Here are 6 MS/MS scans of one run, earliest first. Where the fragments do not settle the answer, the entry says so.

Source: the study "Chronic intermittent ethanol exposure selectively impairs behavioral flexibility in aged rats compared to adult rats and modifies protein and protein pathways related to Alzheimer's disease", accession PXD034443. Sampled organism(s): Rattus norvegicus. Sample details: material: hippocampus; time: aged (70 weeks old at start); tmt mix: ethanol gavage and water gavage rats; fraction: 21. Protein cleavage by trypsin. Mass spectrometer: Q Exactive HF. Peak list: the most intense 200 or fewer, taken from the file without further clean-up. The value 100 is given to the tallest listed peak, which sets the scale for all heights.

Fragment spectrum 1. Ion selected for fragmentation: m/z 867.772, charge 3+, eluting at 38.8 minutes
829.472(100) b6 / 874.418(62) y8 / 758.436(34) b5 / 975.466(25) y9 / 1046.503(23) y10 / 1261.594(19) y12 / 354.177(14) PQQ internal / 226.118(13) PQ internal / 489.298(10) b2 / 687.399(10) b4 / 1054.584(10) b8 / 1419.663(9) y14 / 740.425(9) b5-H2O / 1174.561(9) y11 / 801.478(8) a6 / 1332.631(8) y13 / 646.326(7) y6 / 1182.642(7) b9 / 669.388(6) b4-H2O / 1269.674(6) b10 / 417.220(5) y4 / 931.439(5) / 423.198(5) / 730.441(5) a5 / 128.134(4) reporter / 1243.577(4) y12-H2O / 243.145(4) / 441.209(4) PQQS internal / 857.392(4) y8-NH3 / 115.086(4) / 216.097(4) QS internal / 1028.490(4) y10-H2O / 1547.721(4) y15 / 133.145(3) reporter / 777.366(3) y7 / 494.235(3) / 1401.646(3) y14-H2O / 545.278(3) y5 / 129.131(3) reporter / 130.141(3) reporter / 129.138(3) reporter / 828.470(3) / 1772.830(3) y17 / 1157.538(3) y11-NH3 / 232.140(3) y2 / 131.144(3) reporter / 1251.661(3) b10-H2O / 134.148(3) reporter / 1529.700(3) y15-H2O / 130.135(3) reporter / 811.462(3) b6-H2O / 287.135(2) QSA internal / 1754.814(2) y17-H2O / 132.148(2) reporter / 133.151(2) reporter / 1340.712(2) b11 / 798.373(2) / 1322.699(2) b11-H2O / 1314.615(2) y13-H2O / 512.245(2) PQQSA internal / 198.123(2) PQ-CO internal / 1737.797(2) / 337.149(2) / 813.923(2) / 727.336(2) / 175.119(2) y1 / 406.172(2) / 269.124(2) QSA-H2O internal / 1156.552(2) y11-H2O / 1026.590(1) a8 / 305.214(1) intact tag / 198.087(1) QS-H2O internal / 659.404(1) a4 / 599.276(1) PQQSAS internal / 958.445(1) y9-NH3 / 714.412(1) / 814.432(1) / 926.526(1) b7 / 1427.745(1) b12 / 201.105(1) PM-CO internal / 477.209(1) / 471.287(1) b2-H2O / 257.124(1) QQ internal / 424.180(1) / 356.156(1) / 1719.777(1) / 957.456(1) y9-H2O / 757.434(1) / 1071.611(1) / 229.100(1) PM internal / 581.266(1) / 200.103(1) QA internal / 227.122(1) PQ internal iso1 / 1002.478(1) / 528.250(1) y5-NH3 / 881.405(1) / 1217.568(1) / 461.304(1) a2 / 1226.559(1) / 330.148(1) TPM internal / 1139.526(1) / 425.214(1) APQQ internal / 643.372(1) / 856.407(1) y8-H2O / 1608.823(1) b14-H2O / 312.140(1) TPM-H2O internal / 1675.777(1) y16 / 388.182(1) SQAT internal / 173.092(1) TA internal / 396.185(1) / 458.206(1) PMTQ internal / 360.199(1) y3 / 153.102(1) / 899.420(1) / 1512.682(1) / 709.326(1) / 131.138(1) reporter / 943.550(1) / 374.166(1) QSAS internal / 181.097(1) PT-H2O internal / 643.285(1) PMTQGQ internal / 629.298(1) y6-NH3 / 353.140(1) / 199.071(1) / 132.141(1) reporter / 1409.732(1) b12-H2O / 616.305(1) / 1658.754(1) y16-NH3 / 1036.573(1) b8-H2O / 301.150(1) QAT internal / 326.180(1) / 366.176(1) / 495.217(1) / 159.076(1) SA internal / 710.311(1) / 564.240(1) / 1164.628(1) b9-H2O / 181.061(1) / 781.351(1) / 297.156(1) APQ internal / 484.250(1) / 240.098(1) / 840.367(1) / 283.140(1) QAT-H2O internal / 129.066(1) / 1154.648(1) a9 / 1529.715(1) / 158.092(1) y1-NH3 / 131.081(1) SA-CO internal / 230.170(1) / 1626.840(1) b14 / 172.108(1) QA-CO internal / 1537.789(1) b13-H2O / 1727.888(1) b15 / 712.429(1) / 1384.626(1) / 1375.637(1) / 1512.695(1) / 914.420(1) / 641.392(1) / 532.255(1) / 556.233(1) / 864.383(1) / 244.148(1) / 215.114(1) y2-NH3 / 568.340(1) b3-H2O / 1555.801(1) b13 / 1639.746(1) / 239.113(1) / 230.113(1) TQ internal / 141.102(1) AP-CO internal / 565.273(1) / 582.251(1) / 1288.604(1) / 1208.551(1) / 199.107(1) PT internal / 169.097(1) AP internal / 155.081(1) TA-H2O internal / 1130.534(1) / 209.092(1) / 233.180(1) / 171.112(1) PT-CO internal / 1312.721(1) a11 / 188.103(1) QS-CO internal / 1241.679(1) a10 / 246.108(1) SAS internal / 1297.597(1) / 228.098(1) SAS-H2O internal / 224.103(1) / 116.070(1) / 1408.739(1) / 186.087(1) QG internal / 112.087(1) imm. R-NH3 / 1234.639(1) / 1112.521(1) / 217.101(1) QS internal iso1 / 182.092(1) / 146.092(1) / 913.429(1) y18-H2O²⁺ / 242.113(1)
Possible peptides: {"[TMTpro]-PSPTAAPQQSASQATPMTQGQGR": "99%"}
Intensity explained: 88%
Protein's organism: Rattus norvegicus
Neutral mass: 2600.294 Da
Stretches of unproven order: P1-S2, P3-T4

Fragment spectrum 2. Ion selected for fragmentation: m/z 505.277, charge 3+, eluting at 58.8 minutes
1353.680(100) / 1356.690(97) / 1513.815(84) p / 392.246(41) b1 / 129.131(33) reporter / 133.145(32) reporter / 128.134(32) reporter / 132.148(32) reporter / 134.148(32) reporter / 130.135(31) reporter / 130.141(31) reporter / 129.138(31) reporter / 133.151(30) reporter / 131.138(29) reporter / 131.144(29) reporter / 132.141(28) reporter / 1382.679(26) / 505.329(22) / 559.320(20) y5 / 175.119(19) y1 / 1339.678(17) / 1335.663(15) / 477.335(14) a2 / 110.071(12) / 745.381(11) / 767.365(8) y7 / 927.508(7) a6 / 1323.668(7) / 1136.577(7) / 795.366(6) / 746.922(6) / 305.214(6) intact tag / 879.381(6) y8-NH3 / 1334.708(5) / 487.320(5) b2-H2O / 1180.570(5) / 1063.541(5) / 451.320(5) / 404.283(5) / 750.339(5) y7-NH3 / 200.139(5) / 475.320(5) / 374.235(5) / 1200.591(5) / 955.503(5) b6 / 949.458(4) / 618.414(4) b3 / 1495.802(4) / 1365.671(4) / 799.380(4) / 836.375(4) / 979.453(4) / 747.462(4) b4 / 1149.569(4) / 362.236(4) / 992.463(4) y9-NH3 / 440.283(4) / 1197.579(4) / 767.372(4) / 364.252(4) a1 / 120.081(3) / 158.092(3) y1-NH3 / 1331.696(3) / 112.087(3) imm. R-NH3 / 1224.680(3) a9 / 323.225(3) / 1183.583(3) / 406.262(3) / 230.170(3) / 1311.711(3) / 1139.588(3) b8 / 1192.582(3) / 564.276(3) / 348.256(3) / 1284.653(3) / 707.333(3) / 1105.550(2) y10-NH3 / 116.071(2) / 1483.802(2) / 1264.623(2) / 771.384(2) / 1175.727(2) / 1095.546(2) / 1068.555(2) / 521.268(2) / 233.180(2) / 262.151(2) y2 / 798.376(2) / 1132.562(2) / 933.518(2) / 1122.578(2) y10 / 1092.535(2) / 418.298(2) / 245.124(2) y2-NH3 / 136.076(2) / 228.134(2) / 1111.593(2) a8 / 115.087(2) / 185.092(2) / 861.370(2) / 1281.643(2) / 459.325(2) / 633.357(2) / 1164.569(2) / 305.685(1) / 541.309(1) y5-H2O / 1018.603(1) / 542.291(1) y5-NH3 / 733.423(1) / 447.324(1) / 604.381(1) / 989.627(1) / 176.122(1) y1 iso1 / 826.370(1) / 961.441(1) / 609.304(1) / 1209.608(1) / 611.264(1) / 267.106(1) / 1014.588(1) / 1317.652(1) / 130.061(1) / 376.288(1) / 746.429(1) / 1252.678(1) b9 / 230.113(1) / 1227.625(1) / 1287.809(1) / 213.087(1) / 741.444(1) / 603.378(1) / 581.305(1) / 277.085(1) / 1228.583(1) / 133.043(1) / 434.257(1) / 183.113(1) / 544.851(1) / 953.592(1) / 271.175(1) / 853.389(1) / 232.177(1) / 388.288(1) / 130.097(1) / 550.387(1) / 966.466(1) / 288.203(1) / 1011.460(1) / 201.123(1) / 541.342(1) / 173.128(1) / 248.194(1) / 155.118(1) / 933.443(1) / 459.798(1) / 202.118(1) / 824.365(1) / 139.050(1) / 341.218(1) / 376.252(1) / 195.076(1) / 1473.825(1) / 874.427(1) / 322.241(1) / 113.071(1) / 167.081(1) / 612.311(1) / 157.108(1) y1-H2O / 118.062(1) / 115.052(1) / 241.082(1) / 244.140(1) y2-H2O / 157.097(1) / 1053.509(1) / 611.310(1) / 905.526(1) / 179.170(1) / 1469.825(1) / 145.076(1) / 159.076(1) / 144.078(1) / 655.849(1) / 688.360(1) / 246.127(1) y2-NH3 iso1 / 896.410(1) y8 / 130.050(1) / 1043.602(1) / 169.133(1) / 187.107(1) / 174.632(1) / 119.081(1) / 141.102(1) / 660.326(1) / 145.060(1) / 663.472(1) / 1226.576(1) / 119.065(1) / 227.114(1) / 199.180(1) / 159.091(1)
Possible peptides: {"[TMTpro]-SLLEGEPSISR with a sodium ion in place of a proton (+21.982 Da); the site is not settled": "90%"}
Neutral mass: 1512.809 Da

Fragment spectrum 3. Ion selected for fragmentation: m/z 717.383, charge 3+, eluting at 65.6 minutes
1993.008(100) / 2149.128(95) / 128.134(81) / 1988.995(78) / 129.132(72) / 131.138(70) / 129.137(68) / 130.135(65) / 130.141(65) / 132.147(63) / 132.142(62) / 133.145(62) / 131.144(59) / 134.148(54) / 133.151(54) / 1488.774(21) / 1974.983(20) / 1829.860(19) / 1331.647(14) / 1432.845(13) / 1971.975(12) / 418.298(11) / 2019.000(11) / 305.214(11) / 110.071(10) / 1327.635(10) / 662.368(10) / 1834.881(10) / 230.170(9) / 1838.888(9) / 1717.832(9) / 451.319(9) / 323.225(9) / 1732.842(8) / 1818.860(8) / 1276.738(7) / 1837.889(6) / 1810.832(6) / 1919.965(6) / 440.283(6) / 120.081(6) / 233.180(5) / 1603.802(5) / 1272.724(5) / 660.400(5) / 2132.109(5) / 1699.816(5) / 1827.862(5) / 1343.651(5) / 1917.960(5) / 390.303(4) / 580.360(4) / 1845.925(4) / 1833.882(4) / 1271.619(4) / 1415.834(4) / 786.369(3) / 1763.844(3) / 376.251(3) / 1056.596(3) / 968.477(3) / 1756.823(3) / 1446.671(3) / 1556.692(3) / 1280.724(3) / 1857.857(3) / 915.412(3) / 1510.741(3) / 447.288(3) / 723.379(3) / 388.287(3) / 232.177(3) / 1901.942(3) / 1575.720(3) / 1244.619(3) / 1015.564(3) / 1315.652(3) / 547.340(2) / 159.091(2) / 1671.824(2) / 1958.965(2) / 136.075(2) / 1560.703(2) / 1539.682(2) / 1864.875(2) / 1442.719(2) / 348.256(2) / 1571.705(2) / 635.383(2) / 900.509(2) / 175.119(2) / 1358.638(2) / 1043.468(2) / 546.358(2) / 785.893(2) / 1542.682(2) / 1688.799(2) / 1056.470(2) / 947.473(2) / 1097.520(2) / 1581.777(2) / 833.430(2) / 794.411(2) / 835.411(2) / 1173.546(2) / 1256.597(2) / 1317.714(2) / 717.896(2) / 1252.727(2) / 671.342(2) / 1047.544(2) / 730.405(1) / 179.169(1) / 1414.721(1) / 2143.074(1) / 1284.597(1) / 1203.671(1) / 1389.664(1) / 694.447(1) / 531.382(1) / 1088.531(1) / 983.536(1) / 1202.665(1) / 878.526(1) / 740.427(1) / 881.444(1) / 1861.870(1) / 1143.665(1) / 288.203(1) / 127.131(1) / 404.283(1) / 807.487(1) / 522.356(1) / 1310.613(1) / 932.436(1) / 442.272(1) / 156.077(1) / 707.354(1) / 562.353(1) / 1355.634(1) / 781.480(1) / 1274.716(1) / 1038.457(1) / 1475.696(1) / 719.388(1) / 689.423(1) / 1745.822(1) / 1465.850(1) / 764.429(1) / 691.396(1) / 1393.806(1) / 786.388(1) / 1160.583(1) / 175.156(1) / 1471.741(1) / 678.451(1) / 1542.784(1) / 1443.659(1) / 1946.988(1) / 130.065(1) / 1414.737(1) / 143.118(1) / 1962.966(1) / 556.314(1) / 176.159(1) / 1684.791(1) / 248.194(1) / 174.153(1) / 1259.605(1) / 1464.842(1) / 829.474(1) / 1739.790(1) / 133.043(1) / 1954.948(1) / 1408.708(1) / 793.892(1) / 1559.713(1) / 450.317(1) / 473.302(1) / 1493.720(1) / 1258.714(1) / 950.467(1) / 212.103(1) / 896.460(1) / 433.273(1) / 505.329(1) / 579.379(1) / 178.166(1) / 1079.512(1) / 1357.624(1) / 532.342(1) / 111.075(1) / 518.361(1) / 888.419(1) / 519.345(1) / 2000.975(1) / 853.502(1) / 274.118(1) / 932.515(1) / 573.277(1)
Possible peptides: unknown
Neutral mass: 2149.127 Da

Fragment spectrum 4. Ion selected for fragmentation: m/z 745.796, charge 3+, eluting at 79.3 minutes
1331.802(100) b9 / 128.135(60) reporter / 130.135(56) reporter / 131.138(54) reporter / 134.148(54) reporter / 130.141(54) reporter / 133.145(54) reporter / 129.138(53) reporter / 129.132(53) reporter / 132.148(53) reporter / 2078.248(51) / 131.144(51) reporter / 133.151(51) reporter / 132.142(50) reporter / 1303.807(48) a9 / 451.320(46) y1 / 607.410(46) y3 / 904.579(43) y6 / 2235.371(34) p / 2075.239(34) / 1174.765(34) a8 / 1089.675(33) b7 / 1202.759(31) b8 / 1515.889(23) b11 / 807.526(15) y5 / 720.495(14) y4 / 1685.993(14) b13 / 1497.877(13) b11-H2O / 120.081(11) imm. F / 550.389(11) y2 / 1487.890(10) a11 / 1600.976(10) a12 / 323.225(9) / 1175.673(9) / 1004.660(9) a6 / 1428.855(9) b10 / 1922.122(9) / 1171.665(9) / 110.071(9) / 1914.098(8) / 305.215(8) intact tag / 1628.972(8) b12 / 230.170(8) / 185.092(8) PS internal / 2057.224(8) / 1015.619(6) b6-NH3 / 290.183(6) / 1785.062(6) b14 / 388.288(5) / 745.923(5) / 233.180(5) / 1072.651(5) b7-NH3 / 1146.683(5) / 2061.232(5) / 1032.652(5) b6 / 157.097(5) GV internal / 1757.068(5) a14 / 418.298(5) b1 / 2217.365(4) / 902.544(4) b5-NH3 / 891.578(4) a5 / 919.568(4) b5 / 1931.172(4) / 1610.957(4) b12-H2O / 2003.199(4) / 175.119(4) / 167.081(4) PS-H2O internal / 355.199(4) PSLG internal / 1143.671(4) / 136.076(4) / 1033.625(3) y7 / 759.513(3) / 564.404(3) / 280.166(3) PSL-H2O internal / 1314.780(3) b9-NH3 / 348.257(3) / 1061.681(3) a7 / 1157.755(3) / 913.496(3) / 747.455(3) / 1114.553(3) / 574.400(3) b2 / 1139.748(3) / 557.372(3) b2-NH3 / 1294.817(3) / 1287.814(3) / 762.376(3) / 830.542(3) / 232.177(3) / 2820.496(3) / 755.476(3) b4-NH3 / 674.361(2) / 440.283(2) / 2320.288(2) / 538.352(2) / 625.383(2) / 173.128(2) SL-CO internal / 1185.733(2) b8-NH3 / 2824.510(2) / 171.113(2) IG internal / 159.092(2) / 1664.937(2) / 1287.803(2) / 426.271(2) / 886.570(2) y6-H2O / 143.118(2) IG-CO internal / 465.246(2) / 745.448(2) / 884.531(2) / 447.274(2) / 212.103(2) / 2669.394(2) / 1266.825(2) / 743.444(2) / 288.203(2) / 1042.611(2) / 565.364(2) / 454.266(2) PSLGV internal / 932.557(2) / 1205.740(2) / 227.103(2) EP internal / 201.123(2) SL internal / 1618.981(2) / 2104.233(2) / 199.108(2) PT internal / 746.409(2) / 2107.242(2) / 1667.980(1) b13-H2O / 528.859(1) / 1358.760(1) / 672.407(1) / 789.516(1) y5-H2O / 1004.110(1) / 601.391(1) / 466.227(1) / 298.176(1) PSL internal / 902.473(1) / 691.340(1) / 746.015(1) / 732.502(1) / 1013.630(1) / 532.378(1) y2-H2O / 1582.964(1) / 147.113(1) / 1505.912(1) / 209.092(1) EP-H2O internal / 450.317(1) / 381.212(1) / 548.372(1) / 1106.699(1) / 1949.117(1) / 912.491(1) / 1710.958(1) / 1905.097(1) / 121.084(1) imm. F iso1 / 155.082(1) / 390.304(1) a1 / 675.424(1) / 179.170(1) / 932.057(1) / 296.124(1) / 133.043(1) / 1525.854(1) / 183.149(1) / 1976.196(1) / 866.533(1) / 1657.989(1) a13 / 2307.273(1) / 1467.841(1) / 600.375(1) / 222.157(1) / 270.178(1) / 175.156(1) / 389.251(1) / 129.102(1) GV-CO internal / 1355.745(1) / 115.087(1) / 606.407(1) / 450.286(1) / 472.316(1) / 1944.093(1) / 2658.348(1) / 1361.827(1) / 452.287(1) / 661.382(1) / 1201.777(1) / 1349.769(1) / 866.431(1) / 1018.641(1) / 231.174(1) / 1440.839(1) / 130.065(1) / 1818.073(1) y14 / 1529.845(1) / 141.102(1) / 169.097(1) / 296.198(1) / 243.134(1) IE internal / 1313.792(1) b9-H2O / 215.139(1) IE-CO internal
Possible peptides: {"[TMTpro]-IRPTFIGIEPSLGVK[TMTpro]": "99%"}
Intensity explained: 78%
Neutral mass: 2234.366 Da
Stretches of unproven order: P3-F5

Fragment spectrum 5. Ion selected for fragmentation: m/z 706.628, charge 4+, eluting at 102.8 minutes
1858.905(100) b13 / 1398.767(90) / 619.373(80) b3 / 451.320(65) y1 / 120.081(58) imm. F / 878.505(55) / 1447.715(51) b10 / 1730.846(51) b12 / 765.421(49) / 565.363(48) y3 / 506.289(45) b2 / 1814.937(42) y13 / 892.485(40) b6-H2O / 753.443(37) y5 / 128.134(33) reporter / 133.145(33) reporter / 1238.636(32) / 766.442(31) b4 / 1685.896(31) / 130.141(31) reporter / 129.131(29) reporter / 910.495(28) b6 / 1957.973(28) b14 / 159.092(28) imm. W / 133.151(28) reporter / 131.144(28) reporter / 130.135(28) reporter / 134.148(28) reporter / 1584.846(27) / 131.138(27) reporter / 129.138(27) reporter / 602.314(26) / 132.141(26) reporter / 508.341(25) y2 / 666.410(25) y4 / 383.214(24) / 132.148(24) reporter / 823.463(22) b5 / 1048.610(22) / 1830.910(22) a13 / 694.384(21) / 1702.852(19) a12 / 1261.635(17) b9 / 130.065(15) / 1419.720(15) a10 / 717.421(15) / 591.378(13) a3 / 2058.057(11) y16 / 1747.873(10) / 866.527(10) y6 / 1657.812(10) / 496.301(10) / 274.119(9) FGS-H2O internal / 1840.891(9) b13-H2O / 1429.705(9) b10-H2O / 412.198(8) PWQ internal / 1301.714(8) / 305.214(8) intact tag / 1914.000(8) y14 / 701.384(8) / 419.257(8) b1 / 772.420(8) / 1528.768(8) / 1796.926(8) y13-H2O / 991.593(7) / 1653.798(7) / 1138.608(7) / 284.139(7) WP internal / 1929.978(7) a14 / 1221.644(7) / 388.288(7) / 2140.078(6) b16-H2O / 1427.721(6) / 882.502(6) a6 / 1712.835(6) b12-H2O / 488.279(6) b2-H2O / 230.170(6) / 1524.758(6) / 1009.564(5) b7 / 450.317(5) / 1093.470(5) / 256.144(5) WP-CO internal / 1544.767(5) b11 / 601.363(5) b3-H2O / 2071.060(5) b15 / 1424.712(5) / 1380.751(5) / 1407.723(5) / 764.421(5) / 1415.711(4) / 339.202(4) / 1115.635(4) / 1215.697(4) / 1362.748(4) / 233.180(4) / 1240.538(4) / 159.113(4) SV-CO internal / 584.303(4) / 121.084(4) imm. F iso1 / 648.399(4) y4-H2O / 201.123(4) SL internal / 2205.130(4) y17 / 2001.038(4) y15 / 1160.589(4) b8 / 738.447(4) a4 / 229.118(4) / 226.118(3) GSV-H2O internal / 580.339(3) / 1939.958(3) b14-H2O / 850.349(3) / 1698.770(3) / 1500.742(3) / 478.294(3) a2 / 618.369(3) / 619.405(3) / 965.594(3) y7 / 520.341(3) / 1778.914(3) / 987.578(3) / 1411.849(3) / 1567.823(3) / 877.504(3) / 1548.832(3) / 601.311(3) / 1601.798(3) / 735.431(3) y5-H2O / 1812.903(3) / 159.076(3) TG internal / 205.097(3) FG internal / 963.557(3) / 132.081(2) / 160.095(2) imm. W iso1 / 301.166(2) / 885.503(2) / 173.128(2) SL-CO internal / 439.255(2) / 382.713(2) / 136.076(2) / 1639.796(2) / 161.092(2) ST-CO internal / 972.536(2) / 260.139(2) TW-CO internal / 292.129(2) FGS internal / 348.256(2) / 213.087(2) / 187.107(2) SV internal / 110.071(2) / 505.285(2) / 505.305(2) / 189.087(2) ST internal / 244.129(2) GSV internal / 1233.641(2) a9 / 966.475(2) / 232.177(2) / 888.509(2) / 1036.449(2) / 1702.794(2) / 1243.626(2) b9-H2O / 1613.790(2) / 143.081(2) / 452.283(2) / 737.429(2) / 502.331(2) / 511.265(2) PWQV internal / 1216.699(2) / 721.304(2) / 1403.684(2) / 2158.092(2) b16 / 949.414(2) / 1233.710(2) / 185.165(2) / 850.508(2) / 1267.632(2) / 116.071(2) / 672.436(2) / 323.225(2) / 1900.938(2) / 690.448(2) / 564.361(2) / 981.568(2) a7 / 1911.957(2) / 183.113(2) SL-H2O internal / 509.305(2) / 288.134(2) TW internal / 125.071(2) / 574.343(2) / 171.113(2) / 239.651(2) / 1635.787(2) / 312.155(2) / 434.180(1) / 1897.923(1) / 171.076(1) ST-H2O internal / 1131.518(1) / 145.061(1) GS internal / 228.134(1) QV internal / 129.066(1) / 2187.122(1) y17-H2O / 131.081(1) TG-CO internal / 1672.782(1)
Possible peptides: {"[TMTpro]-NSLFGSVETWPWQVLSTGGK[TMTpro] plus a sodium ion in place of a proton (+21.982 Da), site not determined": "90%"}
Protein's organism: Rattus norvegicus
Neutral mass: 2822.483 Da

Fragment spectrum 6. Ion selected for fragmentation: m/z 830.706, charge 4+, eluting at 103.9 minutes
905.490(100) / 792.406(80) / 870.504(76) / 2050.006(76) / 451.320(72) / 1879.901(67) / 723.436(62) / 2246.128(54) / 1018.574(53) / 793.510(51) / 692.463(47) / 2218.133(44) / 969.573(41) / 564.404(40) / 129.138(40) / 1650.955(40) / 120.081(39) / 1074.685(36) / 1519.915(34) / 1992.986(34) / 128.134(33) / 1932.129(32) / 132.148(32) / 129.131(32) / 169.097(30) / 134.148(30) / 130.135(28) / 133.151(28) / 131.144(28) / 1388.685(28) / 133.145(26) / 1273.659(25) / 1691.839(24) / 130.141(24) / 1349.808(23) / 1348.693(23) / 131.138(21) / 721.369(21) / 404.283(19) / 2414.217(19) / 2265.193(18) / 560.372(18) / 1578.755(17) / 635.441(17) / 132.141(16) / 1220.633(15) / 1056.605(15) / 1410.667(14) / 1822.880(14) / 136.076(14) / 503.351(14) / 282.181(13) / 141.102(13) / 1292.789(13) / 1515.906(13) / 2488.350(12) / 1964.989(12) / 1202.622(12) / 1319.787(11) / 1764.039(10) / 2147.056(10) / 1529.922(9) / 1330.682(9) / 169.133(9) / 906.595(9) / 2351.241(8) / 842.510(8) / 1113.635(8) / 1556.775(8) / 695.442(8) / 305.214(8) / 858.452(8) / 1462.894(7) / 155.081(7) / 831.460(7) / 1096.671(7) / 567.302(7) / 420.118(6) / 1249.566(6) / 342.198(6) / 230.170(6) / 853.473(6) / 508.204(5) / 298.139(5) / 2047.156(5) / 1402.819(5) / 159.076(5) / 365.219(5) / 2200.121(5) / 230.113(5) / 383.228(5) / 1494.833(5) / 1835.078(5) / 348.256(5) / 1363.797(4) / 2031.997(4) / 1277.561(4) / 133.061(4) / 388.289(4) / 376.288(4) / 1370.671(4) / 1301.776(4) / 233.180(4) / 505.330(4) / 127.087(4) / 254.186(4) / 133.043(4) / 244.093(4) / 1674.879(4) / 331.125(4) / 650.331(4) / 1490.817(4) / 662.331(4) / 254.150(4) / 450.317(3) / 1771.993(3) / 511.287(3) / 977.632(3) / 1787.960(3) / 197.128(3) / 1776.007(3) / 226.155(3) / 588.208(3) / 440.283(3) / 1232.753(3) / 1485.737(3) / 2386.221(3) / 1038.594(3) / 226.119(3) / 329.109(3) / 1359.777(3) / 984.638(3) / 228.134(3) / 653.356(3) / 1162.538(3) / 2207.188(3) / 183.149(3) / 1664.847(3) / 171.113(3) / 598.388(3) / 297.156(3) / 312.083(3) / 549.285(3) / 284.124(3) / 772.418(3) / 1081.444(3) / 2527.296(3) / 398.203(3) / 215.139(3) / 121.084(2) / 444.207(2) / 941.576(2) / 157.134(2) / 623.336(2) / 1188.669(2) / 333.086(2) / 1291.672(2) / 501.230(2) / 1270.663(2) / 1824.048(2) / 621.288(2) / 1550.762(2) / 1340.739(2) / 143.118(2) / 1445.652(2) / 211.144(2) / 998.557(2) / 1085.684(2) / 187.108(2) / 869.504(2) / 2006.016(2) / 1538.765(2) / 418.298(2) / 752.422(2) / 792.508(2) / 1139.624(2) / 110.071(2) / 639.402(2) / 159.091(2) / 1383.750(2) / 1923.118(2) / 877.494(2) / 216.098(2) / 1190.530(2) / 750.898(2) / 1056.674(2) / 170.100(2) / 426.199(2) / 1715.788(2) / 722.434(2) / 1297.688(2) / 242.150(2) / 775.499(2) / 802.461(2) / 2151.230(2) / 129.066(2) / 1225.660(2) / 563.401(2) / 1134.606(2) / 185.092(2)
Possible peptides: no peptide assigned
Neutral mass: 3318.795 Da